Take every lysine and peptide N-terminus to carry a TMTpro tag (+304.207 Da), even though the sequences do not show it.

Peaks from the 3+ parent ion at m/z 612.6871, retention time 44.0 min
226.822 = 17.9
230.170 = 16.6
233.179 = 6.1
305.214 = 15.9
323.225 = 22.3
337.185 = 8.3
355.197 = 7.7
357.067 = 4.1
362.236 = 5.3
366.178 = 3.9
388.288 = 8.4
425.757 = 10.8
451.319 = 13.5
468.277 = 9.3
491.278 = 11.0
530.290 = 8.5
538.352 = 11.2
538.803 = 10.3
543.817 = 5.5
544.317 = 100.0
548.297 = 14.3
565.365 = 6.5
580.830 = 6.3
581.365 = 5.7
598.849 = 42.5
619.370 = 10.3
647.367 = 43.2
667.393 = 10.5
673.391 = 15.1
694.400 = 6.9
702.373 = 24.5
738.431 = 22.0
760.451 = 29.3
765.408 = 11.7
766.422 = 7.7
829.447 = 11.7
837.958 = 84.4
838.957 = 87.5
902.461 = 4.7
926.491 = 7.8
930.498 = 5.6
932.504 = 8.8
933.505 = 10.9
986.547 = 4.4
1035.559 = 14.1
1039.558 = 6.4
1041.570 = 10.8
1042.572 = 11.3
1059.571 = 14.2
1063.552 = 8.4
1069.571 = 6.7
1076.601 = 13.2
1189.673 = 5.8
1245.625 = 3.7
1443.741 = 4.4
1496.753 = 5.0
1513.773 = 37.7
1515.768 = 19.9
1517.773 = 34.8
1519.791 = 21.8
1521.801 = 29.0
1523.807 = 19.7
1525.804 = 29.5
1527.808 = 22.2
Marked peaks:
- 451.32: y1 +K
- 565.37: y2 +N
- 694.40: y3 +E
- 425.76: y4 2+ +R
- 1076.60: y6 +PE
- 538.80: y6 2+
- 673.39: y9 2+ +GVI
- 362.24: b1 +G
- 491.28: b2 +E
- 548.30: b3 +G
- 647.37: b4 +V
- 760.45: b5 +I
- 986.55: b7 +PE
- 1059.57: y6-NH3
- 530.29: b3-H2O
- 619.37: a4
- 305.21: whole tag
Best match: GEGVIPERENK
Assignment confidence: very high
Modified residues: only the fixed ones
Formula: C67[13C]14H136N18[15N]4O25
Monoisotopic mass: 1835.0398 Da
Precursor mass error: -0.2 ppm
Intensity explained: 21%
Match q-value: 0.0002
Taxon: Bdellovibrio bacteriovorus
Observed mass: 1835.039 Da

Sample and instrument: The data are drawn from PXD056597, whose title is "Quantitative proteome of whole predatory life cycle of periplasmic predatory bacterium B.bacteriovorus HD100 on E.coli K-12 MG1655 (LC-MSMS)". The analysed material came from Bdellovibrio bacteriovorus HD100. Sample details: strain: HD100 and K-12 MG1655; material: cell pellet; genotype: wild type; medium: Ca/HEPES buffer. Proteolysis was carried out with trypsin. MS/MS acquired on Orbitrap Fusion Lumos.